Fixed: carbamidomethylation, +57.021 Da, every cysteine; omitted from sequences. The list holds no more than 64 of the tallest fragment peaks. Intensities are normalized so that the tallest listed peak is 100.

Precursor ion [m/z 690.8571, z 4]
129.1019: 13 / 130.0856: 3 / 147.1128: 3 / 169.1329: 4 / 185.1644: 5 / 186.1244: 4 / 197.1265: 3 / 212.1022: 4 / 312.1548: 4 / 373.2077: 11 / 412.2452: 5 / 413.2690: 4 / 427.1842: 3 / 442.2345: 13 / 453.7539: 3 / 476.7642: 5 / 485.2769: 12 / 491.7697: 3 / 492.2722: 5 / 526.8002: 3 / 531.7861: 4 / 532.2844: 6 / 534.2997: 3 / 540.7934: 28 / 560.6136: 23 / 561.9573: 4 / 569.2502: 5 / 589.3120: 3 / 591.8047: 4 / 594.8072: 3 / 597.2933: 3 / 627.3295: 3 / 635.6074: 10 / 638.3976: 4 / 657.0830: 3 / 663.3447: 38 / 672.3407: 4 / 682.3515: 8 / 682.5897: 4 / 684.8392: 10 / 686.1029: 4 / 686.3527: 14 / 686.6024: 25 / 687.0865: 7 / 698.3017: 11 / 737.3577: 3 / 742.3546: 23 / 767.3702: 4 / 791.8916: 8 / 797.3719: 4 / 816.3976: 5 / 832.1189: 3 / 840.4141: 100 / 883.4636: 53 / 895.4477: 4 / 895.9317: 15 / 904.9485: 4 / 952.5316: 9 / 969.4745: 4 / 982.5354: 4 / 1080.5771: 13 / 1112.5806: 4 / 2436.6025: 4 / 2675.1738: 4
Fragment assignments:
- 840.4141: y15(2+)
- 883.4636: y7
- 540.7934: b10(2+)
- 686.6024: precursor-NH3(4+) isotope
- 560.6136: y15(3+)
- 742.3546: y13(2+)
- 895.9317: y16-NH3(2+)
- 686.3527: precursor-NH3(4+)
- 129.1019: y1-H2O
- 442.2345: y7(2+)
- 1080.5771: b10
- 373.2077: y3
- 684.8392: y12(2+)
- 952.5316: b9
- 791.8916: y14(2+)
- 532.2844: b10-NH3(2+)
- 412.2452: b8(2+)
- 476.7642: b9(2+)
- 492.2722: y8(2+) isotope
- 816.3976: b16-NH3(2+)
- 531.7861: b10-H2O(2+)
- 169.1329: int PV-CO
- 982.5354: y8
- 638.3976: b6
- 895.4477: y16-H2O(2+)
- 591.8047: y10(2+)
- 212.1022: int PN
- 686.1029: precursor-H2O(4+)
- 186.1244: b2
- 312.1548: int PVD
- 627.3295: y11(2+)
- 427.1842: int PVDD
- 491.7697: y8(2+)
- 589.3120: b11(2+)
- 737.3577: int PQREPE
- 147.1128: y1
- 197.1265: int PV
- 130.0856: y1-NH3
Best match: KGKPNIGQEQPVDDAAEVPQREPEK with an M+1 precursor
Confidence: strong
Other possibilities: -
Elemental formula: C117H191N35O42
Theoretical neutral mass: 2758.3886 Da
Intensity explained: 74%
Observed mass: 2759.399 Da (M+1 peak)

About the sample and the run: Sample origin: Homo sapiens. Proteolysis was carried out with trypsin. The peptide ions were fragmented by HCD.